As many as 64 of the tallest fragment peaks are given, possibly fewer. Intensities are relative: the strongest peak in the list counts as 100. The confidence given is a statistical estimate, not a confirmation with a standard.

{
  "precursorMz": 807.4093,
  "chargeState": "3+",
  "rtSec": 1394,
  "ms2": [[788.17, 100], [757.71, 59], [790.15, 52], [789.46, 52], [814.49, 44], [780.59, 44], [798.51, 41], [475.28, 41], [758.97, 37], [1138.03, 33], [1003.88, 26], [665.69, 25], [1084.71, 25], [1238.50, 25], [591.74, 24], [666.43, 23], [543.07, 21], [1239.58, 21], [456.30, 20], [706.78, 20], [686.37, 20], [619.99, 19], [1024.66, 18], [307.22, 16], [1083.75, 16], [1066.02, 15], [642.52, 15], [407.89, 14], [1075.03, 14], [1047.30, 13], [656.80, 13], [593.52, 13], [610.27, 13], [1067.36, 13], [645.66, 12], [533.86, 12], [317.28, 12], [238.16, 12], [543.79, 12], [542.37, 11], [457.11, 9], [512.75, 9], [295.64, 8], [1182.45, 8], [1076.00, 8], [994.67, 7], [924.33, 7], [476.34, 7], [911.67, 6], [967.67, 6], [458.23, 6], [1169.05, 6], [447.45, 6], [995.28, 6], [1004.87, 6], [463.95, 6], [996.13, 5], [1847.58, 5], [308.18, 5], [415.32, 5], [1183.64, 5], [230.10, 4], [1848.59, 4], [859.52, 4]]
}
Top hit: [+229.1629]-SPSGGAAGPLLTPS[+79.9663]QSLDGSRR
Match confidence: 0.50
Also possible: [+229.1629]-SPSGGAAGPLLTPSQS[+79.9663]LDGSRR (prob. 0.45)
Same sequence; the site is what is uncertain.
Observed mass: 2419.206 Da
Annotation (first sequence):
- 238.16: y4^2
- 295.64: y5^2
- 317.28: b1
- 407.89: b8^2
- 456.30: b9^2
- 475.28: y4
- 476.34: y4 iso1
- 543.07: y10-98^2 or y9^2
- 591.74: y10^2
- 593.52: y11-98^2
- 619.99: b12^2
- 642.52: y11^2
- 686.37: b6
- 706.78: y13-98^2
- 757.71: b7
- 790.15: y7
- 814.49: b8
- 924.33: b18-98^2
- 1003.88: y20^2 or y21-98^2
- 1024.66: b10
- 1067.36: y9-18
- 1075.03: b21-98^2
- 1084.71: y10-98
- 1182.45: y10
- 1183.64: y10 iso1
- 1238.50: b12
- 1239.58: b12 iso1

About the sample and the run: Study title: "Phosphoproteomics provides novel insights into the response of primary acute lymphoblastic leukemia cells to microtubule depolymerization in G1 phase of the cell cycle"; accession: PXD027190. Source organism: Homo sapiens. Conditions of this sample: strain: ALL-5 primary acute lymphoblastic leukemia cells; material: cells (G1 phase, elutriated); health: acute lymphoblastic leukemia; medium: Iscove's Modified Dulbecco's Medium with supplements; extract: phosphopeptide enriched (TiO2 and Fe-NTA). Digestion enzyme: trypsin. The spectra were recorded on Orbitrap Fusion Lumos. Low-resolution MS/MS; allow 0.5 m/z on fragment masses.